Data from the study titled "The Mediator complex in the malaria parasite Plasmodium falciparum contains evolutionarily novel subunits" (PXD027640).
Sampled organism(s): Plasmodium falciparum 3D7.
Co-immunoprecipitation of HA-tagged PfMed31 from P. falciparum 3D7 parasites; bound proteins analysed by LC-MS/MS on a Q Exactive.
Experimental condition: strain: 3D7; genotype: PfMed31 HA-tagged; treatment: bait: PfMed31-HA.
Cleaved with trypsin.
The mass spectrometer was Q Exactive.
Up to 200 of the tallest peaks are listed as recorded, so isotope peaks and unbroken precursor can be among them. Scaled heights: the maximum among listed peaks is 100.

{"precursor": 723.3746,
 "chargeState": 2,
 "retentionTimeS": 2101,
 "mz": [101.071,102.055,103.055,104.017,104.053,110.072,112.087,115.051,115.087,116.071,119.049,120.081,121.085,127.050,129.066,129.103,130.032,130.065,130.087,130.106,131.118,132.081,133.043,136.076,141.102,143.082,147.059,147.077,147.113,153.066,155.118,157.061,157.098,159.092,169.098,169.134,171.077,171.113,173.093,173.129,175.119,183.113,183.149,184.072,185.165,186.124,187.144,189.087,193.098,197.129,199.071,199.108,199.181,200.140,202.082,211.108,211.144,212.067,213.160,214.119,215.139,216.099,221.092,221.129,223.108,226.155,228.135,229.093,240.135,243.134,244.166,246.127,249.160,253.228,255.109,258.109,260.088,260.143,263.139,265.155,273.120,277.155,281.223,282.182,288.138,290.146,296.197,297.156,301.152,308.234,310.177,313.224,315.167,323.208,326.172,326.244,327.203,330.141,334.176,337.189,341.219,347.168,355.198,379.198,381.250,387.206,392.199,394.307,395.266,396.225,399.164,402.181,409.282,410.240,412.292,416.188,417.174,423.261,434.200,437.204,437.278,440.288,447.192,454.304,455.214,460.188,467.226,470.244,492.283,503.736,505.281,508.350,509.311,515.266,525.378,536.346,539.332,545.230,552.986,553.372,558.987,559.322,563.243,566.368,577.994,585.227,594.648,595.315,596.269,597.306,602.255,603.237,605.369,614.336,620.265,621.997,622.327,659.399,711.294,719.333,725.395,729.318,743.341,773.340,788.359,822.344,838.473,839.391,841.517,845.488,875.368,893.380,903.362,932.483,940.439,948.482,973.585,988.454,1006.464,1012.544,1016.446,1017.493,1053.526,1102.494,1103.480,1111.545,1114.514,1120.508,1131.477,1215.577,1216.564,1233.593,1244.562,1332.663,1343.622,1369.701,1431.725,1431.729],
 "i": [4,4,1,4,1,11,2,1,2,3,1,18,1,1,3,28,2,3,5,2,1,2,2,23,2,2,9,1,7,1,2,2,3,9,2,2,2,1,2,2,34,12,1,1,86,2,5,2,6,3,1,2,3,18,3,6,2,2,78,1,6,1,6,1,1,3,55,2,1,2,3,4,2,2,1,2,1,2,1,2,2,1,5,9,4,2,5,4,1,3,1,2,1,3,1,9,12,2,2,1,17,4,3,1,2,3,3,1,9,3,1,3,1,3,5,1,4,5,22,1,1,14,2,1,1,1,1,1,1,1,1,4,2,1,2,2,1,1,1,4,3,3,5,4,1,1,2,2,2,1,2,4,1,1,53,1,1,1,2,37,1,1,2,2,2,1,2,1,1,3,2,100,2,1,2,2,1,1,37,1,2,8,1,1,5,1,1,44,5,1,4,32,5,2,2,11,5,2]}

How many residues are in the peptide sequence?
13 residues.

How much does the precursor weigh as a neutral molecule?
1444.735 Da, calculated as (m/z − 1.00728) × 2.

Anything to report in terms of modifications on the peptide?
The answer is yes: propionamide on C6.

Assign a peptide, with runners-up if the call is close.
- LVLNIC(+71.04)VGESGDR 90%

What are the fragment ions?
immonium E at 102.055 | immonium R-NH3 at 112.087 | internal VG-CO at 129.103 | internal VG at 157.098 | y1 at 175.119 | a2 at 185.165 | internal LN-CO at 200.140 | b2 at 213.160 | internal LN at 228.135 | internal SGD at 260.088 | internal IC(+71.04)-CO at 260.143 | y2-NH3 at 273.120 | internal IC(+71.04) at 288.138 | y2 at 290.146 | b3-H2O at 308.234 | b3 at 326.244 | internal VLN at 327.203 | y3-NH3 at 330.141 | internal LNI at 341.219 | y3 at 347.168 | internal IC(+71.04)V at 387.206 | internal NIC(+71.04) at 402.181 | a4 at 412.292 | y4-H2O at 416.188 | y4-NH3 at 417.174 | b4-NH3 at 423.261 | y4 at 434.200 | b4 at 440.288 | y8^2 at 447.192 | internal C(+71.04)VGE at 460.188 | y9^2 at 503.736 | internal LNIC(+71.04) at 515.266 | a5 at 525.378 | b5-NH3 at 536.346 | y5-H2O at 545.230 | b5 at 553.372 | y5 at 563.243 | y6-H2O at 602.255 | y6-NH3 at 603.237 | y6 at 620.265 | y7 at 719.333 | y8-H2O at 875.368 | y8 at 893.380 | y9-H2O at 988.454 | y9 at 1006.464 | b9 at 1012.544 | y10-H2O at 1102.494 | y10-NH3 at 1103.480 | y10 at 1120.508 | y11-H2O at 1215.577 | y11-NH3 at 1216.564 | y11 at 1233.593 | y12 at 1332.663

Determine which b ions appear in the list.
b2, b3, b4, b5 and b9.

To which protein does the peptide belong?
60S ribosomal protein L11a, putative (PF3D7_0719600, Q8IBQ6), residues 17 to 29.

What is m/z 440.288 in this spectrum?
m/z 440.288 is due to b4, that is, the first 4 residues (LVLN), charge 1+.

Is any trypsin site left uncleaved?
None were missed.